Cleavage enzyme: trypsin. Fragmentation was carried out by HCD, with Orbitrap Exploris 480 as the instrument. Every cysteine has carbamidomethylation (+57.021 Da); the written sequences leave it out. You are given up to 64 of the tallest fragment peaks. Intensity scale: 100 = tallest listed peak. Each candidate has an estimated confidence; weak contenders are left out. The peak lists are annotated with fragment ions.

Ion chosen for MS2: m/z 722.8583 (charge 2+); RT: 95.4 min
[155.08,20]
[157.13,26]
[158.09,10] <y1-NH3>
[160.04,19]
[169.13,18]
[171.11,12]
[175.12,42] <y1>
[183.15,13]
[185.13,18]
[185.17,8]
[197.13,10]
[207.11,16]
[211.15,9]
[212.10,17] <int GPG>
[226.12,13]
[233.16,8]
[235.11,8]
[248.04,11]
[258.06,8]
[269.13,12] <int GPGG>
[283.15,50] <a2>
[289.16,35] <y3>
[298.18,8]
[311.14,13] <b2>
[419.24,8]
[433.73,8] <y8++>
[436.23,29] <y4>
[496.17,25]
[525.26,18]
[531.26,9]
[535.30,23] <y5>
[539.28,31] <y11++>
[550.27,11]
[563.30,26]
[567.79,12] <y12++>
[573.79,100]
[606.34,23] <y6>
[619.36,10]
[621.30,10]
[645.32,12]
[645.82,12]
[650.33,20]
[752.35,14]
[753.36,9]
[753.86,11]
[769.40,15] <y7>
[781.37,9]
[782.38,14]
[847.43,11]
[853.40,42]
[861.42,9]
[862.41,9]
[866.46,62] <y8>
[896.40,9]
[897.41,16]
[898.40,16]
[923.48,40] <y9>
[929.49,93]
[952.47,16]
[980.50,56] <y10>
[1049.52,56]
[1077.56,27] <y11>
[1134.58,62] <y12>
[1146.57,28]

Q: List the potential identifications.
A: FYGPGGPYAVFGGR (near certain)
Likely co-fragmented peptide: LGEPPVTMSDMLR, 2+, precursor 723.37. Ions: b2 171.11, y5 621.30, y6 752.35, y7 853.40, y8 952.47, y9 1049.52, y10 1146.57